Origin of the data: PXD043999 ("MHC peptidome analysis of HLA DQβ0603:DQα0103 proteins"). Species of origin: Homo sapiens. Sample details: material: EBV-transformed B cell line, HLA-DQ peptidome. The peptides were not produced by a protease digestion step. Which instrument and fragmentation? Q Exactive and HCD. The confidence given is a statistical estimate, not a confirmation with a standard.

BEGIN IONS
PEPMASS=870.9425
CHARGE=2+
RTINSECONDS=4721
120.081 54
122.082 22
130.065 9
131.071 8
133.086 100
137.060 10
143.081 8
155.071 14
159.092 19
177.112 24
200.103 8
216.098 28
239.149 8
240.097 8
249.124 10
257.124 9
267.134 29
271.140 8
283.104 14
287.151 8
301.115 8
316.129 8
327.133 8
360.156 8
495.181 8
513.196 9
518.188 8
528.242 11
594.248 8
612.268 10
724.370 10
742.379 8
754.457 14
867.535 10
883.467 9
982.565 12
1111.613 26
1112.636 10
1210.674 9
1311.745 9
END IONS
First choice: EGNETVEDIAARLNIP - highly likely, 90%
Share of listed intensity explained: 20%; Bond coverage: 7 of 15; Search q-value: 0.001
Ions assigned:
m/z 283.104: b3-H2O
m/z 301.115: b3
m/z 513.196: b5-H2O
m/z 612.268: b6-H2O
m/z 754.457: y7
m/z 867.535: y8
m/z 982.565: y9
m/z 1111.613: y10
m/z 1210.674: y11
m/z 1311.745: y12